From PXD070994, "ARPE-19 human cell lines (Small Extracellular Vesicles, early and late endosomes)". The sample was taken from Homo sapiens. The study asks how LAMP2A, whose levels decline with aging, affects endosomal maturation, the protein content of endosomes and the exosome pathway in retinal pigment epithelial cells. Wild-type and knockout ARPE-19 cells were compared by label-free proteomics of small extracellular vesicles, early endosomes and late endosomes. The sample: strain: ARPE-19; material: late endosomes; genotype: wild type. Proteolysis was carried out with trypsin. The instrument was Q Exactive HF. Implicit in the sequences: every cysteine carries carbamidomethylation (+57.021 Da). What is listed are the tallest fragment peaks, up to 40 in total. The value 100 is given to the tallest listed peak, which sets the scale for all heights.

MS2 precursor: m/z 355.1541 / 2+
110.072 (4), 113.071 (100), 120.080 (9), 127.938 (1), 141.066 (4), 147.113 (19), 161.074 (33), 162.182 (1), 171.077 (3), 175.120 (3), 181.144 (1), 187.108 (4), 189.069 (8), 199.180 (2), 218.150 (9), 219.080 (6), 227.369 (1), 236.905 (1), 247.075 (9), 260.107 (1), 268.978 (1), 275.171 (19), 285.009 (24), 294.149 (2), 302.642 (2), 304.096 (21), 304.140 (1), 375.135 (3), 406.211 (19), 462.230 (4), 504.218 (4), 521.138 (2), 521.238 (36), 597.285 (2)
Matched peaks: 147.113 -> y1 | 218.150 -> y2 | 275.171 -> y3 | 406.211 -> y4 | 521.238 -> y5 | 189.069 -> b2 | 304.096 -> b3 | 161.074 -> a2 | 219.080 -> MD-CO internal | 247.075 -> MD internal | 260.107 -> MGA internal | 375.135 -> DMGA internal
Peptide call: GMDMGAK
Reliability: high
Chemical formula: C27H48N8O10S2
Monoisotopic mass: 708.2935 Da
Share of listed intensity explained: 51%
Backbone bonds with an ion: 5 of 6
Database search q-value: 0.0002
Order not fixed by the main ion series: G1-M2